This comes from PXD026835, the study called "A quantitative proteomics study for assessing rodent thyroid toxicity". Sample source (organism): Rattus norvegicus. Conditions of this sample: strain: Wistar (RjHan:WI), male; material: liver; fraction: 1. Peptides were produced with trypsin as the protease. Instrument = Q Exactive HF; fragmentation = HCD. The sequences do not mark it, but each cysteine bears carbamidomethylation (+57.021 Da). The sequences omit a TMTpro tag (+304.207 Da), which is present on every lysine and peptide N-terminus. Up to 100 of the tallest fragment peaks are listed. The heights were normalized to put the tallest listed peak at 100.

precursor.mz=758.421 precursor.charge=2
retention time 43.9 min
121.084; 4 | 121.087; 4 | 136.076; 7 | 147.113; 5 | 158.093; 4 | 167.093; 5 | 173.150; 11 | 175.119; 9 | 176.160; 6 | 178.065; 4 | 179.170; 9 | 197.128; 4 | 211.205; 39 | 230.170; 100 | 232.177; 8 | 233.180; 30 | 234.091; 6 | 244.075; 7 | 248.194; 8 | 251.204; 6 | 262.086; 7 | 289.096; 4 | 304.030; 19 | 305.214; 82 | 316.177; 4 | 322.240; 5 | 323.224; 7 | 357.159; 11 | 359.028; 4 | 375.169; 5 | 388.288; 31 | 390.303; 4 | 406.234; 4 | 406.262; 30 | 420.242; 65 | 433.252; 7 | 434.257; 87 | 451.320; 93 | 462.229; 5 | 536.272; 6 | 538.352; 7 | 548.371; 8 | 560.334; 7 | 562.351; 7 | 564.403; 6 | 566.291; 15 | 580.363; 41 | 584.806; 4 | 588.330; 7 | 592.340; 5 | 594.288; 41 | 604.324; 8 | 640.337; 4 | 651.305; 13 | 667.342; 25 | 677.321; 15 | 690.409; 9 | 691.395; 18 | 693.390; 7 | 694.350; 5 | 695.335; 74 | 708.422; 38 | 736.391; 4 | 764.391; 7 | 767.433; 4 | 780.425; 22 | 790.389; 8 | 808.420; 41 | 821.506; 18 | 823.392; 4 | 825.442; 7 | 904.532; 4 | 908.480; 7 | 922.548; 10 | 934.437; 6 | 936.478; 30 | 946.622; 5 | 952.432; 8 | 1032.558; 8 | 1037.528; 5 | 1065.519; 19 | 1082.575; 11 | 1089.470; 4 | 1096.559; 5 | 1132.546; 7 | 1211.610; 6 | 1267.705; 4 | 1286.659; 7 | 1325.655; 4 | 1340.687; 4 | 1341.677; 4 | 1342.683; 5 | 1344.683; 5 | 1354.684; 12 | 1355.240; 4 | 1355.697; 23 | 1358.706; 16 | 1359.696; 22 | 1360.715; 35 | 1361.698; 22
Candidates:
* ECTIQEK: 0.99
PTMs: only the fixed ones
Chemical formula: C52[13C]14H112N12[15N]4O21S
Share of listed intensity explained: 50%
Taxon: Rattus norvegicus
Residues whose order the peaks leave open: none
Marked peaks:
y1 451.32
y2 580.36
y3 708.42
y4 821.51
y5 922.55
y6 1082.58
b1 434.26
b2 594.29
b3 695.34
b4 808.42
b5 936.48
b6 1065.52
y2-H2O 562.35
y3-H2O 690.41
y3-NH3 691.40
b3-H2O 677.32
a1 406.26
a2 566.29
a3 667.34
a4 780.43
a5 908.48
a6 1037.53
int CT-CO 234.09
int CT-H2O 244.08
int CT 262.09
int CTI-H2O 357.16
int CTI 375.17
tag ion 305.21